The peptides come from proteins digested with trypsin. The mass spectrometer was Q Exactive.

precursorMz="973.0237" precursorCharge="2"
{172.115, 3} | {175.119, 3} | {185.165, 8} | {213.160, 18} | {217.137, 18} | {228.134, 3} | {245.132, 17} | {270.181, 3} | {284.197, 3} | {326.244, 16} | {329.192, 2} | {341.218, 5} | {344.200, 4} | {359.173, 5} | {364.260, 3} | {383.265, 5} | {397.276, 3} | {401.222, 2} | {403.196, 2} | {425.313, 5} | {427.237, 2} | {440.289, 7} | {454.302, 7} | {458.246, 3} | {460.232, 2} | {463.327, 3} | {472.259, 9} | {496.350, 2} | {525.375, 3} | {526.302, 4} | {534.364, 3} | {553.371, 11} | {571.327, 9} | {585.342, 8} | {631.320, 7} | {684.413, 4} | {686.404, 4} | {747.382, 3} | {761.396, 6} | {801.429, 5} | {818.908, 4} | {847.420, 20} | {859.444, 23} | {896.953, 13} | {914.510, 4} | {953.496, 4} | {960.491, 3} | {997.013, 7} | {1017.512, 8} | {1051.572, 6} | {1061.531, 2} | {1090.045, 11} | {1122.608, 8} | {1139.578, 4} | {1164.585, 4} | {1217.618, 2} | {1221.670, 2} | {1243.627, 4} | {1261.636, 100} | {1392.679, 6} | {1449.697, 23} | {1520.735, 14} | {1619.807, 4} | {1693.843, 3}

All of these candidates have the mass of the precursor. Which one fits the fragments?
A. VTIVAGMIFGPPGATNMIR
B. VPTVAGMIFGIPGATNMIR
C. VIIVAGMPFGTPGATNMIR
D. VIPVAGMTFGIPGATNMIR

C

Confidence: 99%
Identified fragments: y12 at 1261.636; y14 at 1449.697; y8 at 859.444; int(MI-CO) at 217.137; b2 at 213.160; int(MI) at 245.132; b3 at 326.244; y15 at 1520.735; b6 at 553.371; a2 at 185.165; y10 at 1017.512; y12++ at 631.320; y13 at 1392.679; int(NMI) at 359.173; b4 at 425.313; int(IVAG) at 341.218; y11 at 1164.585; y16 at 1619.807; y12-H2O at 1243.627; b7 at 684.413; y9 at 960.491; int(IVA) at 284.197; y1 at 175.119; a6 at 525.375; int(VAG) at 228.134; b5 at 496.350; int(PFGT) at 403.196